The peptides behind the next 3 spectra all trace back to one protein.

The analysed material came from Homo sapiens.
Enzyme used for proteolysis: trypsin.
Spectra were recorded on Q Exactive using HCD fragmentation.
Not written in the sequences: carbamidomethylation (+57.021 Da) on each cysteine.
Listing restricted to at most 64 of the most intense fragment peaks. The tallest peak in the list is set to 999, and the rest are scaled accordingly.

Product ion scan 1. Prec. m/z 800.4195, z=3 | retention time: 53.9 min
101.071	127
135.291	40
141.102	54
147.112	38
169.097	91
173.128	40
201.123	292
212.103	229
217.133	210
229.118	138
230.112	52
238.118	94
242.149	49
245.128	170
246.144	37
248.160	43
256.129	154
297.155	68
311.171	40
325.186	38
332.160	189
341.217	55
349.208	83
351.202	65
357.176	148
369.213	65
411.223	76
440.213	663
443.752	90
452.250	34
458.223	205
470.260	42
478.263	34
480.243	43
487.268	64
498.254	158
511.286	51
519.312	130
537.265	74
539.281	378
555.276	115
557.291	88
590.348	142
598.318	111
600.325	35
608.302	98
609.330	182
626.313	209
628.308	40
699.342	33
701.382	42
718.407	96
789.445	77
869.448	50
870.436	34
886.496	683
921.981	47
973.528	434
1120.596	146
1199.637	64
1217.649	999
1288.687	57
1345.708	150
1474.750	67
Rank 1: DLQTVPASLEGAPFSPAQAGLTTK
Estimated confidence: 99%
Alternative assignments: nothing close
Peak assignments: 101.071 is immonium Q | 141.102 is internal-PA-CO | 147.112 is y1+ | 169.097 is internal-PA | 201.123 is a2+ | 212.103 is internal-QT-H2O | 217.133 is internal-PF-CO | 229.118 is b2+ | 230.112 is internal-QT | 238.118 is internal-PAS-H2O | 242.149 is internal-LQ | 245.128 is internal-PF | 248.160 is y2+ | 256.129 is internal-PAS | 297.155 is internal-PAQ | 332.160 is internal-PFS | 349.208 is y3+ | 357.176 is b3+ | 369.213 is internal-TVPA | 440.213 is b4-H2O+ | 443.752 is y9++ | 458.223 is b4+ | 478.263 is y10-H2O++ | 487.268 is y10++ | 498.254 is internal-PASLE | 519.312 is y5+ | 539.281 is b5-H2O+ | 555.276 is internal-PASLEG | 557.291 is b5+ | 590.348 is y6+ | 600.325 is y12-H2O++ | 609.330 is y12++ | 628.308 is internal-PFSPAQ | 701.382 is y7-NH3+ | 718.407 is y7+ | 789.445 is y8+ | 886.496 is y9+ | 921.981 is y19++ | 973.528 is y10+ | 1120.596 is y11+ | 1199.637 is y12-H2O+ | 1217.649 is y12+ | 1288.687 is y13+ | 1345.708 is y14+ | 1474.750 is y15+

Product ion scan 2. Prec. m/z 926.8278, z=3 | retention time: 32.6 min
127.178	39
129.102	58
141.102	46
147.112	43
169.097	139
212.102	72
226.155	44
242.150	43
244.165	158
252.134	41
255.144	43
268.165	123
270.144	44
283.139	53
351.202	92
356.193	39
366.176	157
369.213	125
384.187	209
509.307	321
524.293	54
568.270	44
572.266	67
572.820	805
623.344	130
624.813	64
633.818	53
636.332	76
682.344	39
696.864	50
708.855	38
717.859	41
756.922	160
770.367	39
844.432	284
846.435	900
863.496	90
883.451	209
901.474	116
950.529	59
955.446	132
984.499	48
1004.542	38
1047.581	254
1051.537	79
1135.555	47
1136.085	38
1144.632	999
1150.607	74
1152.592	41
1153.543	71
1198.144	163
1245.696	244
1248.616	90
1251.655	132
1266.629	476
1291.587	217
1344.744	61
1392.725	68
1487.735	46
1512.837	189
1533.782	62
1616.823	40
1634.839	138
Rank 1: GGPATPSSKGDPTLPAVTPPSPKEPPAPK
Estimated confidence: 99%
Alternative assignments: nothing close
Peak assignments: 129.102 is y1-H2O+ | 141.102 is internal-PA-CO | 147.112 is y1+ | 169.097 is internal-PA | 212.102 is b3+ | 226.155 is y2-H2O+ | 244.165 is y2+ | 252.134 is internal-PAT-H2O | 255.144 is a4+ | 268.165 is internal-PAV | 270.144 is internal-PAT | 283.139 is b4+ | 356.193 is a5+ | 366.176 is b5-H2O+ | 369.213 is internal-PAVT | 384.187 is b5+ | 509.307 is y5+ | 524.293 is y10++ | 568.270 is b7+ | 572.266 is internal-PSSKGD | 572.820 is y11++ | 623.344 is y12++ | 624.813 is b14-H2O++ | 633.818 is b14++ | 636.332 is internal-PPSPKE | 682.344 is b15++ | 708.855 is b16-H2O++ | 717.859 is b16++ | 756.922 is y15++ | 863.496 is y8+ | 950.529 is y9+ | 955.446 is b11+ | 1047.581 is y10+ | 1144.632 is y11+ | 1153.543 is b13+ | 1198.144 is y24++ | 1248.616 is b14-H2O+ | 1266.629 is b14+ | 1344.744 is y13+ | 1512.837 is y15+ | 1533.782 is b17+ | 1616.823 is b18-H2O+ | 1634.839 is b18+

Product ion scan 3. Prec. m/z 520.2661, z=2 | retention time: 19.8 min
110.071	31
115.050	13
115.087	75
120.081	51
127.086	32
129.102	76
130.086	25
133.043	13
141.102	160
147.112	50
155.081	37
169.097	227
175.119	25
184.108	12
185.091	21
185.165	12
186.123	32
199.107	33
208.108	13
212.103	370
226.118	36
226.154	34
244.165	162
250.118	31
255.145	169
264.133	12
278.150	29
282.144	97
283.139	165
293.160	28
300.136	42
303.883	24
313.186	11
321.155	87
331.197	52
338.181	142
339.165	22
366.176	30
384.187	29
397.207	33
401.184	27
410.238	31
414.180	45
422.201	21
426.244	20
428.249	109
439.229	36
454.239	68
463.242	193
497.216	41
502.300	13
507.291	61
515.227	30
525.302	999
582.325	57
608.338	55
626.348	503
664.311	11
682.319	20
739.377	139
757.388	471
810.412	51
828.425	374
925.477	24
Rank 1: GGPAMTPPSPK
Estimated confidence: 99%
Alternative assignments: nothing close
Peak assignments: 115.050 is b2+ | 127.086 is internal-GP-CO | 129.102 is y1-H2O+ | 130.086 is y1-NH3+ | 141.102 is internal-PA-CO | 147.112 is y1+ | 155.081 is internal-GP | 169.097 is internal-PA | 184.108 is a3+ | 185.091 is internal-PS | 199.107 is internal-TP | 212.103 is b3+ | 226.118 is internal-GPA | 226.154 is y2-H2O+ | 244.165 is y2+ | 255.145 is a4+ | 264.133 is internal-PPS-H2O | 282.144 is internal-PPS | 283.139 is b4+ | 300.136 is internal-PAM | 313.186 is y3-H2O+ | 331.197 is y3+ | 401.184 is internal-PAMT | 410.238 is y4-H2O+ | 414.180 is b5+ | 428.249 is y4+ | 454.239 is y9-H2O++ | 463.242 is y9++ | 497.216 is b6-H2O+ | 507.291 is y5-H2O+ | 515.227 is b6+ | 525.302 is y5+ | 608.338 is y6-H2O+ | 626.348 is y6+ | 739.377 is y7-H2O+ | 757.388 is y7+ | 810.412 is y8-H2O+ | 828.425 is y8+ | 925.477 is y9+

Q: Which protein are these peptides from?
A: Nascent polypeptide-associated complex subunit alpha, muscle-specific form (NACA, E9PAV3).